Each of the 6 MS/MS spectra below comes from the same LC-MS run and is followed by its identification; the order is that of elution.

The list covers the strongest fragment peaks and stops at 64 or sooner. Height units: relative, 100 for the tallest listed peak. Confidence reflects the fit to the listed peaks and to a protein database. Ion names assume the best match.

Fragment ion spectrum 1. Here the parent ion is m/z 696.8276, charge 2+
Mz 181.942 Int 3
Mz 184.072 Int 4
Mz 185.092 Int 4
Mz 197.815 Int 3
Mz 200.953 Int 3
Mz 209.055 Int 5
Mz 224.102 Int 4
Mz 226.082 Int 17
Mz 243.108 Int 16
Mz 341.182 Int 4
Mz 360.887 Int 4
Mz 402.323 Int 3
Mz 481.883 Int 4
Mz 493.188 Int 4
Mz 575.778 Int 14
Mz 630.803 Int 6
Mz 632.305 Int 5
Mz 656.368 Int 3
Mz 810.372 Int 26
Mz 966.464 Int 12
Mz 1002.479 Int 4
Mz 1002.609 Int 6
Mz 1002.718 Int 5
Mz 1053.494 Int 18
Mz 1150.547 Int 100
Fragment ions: internal-PS 185.092 | b2-NH3 226.082 | b2 243.108 | internal-PSGV 341.182 | y11(2+) 575.778 | y12-H2O(2+) 630.803 | y7 810.372 | y9 966.464 | y10 1053.494 | y11 1150.547
Potential peptides:
1) NQPSGVNFTSGER, 90%
Precursor error: -1.7 ppm
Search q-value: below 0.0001
Residues the ladder does not order: N1-Q2, G5-V6, N7-R13

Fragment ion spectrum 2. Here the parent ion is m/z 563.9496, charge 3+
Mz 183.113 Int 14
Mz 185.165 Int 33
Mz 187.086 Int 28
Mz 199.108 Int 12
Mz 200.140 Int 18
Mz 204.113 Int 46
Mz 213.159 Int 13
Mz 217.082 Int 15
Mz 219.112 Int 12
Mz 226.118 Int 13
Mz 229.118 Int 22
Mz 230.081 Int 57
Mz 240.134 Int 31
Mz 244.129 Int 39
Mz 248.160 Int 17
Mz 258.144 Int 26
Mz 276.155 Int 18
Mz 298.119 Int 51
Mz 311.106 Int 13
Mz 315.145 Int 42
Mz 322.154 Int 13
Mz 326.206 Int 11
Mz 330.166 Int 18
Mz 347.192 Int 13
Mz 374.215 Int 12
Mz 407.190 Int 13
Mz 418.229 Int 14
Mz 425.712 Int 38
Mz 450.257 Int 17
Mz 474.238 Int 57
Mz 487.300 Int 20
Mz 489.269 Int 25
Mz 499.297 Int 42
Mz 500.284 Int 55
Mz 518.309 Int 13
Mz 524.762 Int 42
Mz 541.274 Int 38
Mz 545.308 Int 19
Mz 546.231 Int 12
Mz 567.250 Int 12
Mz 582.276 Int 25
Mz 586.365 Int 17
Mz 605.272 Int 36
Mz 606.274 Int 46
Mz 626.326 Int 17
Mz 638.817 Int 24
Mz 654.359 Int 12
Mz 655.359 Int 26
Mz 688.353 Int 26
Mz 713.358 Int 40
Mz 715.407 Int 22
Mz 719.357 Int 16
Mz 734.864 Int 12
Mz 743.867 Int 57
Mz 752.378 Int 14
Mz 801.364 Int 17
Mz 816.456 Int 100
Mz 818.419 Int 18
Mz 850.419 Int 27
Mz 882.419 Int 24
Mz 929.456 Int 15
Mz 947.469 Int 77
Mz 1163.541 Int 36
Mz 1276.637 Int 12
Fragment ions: internal-VI-CO 185.165 | internal-TP 199.108 | internal-VI 213.159 | internal-DT 217.082 | internal-ID 229.118 | y2-H2O 258.144 | y2 276.155 | b2-NH3 298.119 | b2 315.145 | y3-NH3 330.166 | y3 347.192 | y4 418.229 | y8(2+) 425.712 | y9(2+) 474.238 | y5 489.269 | y10(2+) 524.762 | y11(2+) 582.276 | y6 626.326 | y12(2+) 638.817 | y13(2+) 688.353 | y7 713.358 | y14-NH3(2+) 743.867 | y14(2+) 752.378 | y8 850.419 | y9-H2O 929.456 | y9 947.469 | y11 1163.541 | y12 1276.637
Potential peptides:
1) WQVIDTPHSHAAAEK, 99%
Precursor error: -0.1 ppm
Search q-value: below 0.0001
Residues the ladder does not order: E14-K15

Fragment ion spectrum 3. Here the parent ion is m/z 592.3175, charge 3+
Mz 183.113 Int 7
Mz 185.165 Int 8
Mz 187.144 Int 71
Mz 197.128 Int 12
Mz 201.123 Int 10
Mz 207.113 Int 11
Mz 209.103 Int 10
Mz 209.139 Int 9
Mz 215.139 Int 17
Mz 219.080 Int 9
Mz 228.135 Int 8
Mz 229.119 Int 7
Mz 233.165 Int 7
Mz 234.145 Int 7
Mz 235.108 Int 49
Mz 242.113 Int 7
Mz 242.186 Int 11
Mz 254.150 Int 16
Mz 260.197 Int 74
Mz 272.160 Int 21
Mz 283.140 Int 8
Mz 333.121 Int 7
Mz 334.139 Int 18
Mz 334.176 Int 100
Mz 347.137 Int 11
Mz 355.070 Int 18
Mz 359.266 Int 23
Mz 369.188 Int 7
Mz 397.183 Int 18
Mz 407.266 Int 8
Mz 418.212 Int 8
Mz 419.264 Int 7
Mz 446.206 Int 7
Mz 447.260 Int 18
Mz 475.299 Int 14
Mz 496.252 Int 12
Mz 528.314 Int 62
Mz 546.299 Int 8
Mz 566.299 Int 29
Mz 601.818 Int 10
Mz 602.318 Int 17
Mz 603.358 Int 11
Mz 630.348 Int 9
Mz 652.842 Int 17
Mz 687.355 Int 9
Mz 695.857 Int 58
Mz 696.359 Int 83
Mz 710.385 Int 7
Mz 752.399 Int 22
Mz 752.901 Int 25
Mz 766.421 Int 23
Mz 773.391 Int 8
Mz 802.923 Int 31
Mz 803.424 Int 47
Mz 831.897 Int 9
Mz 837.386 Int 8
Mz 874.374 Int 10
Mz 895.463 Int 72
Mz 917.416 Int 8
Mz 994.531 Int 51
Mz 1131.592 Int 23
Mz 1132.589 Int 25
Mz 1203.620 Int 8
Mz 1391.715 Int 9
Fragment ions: b3-H2O 254.150 | b3 272.160 | internal-STAH 397.183 | y4 475.299 | y9(2+) 566.299 | y10(2+) 601.818 | y5 603.358 | y12(2+) 695.857 | y12(2+) iso1 696.359 | y13(2+) 752.399 | y13(2+) iso1 752.901 | y6 766.421 | y14(2+) 802.923 | y14(2+) iso1 803.424 | y7 895.463 | y8 994.531 | y9 1131.592 | y9 iso1 1132.589
Potential peptides:
1) GITISTAHVEYQTAKR, 99%
Precursor error: -3.8 ppm
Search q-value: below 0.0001
Residues the ladder does not order: G1-I2, S5-T6, T13-R16

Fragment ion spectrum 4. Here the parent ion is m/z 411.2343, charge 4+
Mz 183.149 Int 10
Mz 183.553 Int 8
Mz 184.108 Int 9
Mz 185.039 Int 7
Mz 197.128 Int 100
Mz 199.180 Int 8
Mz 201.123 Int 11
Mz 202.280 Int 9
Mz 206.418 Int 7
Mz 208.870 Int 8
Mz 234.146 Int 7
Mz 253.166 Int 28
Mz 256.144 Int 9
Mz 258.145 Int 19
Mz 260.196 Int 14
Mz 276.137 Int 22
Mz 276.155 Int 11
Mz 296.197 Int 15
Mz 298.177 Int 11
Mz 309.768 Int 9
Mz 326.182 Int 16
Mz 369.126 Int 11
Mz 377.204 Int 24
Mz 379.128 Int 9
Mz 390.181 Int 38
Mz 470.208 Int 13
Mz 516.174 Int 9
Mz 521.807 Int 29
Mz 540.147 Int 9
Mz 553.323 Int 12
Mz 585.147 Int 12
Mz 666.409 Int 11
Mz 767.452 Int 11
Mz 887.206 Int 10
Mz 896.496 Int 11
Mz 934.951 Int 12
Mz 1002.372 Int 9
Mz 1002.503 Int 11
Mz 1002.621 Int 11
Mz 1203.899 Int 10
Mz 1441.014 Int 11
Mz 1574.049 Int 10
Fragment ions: y2-H2O 258.145 | b2 276.137 | y2 276.155 | b3-CH4SO 326.182 | y3 377.204 | b3 390.181 | b4-NH3 470.208 | y8(2+) 521.807 | internal-LRPW 553.323
Potential peptides:
1) M(ox)KNPLLRPWLTEK, 90%
Precursor error: +0.5 ppm
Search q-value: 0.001
Residues the ladder does not order: M1-K2, P4-L5, L6-L10, E12-K13

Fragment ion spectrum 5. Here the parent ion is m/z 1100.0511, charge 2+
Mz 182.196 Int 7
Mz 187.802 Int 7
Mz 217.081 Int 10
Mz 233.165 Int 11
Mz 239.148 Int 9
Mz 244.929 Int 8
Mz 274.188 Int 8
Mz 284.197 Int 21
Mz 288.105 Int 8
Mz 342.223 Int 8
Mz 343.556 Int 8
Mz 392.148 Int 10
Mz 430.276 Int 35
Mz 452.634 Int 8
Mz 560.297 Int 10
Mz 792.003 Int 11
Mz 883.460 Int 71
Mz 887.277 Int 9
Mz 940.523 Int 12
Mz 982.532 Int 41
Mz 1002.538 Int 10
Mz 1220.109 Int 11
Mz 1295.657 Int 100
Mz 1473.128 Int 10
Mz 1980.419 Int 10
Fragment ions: internal-DT 217.081 | y2 274.188 | b3 284.197 | y4 430.276 | y9 883.460 | y10 982.532 | y13 1295.657
Potential peptides:
1) GILFEDTQPTDVPSGPDGVVR, 90%
Precursor error: +1.0 ppm
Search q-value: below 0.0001
Residues the ladder does not order: G1-L3, F4-Q8, P9-D11, P13-D17, G18-V19, V20-R21

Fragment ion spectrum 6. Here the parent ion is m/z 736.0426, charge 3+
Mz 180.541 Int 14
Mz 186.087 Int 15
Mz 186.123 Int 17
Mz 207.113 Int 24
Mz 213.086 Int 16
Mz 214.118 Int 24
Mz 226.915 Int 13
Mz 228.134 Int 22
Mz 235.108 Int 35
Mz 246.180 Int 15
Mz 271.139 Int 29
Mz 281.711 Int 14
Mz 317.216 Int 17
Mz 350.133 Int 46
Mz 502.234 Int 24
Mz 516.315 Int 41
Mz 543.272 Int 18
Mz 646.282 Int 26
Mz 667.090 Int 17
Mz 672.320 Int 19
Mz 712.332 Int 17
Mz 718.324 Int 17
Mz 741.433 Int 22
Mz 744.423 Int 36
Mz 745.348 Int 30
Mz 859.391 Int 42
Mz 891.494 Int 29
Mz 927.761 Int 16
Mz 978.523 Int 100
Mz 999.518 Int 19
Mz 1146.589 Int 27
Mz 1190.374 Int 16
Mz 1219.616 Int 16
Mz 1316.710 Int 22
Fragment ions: y2 246.180 | internal-GVN 271.139 | y3 317.216 | internal-SFD 350.133 | y5 516.315 | b6 646.282 | y7 744.423 | b7 745.348 | b8 859.391 | y8 891.494 | y9 978.523
Potential peptides:
1) NPETFGVNVGNVSFDLAQAVK, 90%
Precursor error: -0.3 ppm
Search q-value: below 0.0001
Residues the ladder does not order: N1-G6, V9-V12, D15-L16, A17-Q18, V20-K21

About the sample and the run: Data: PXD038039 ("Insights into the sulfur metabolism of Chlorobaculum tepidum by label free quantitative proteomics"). Source organism: Chlorobaculum tepidum TLS. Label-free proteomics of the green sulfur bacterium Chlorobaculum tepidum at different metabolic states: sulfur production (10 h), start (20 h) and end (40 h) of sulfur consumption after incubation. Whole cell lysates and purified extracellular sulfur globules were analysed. Conditions of this sample: material: whole cell lysate; time: 40 hours post incubation. For digestion, trypsin was used. Note that fragmentation was by HCD.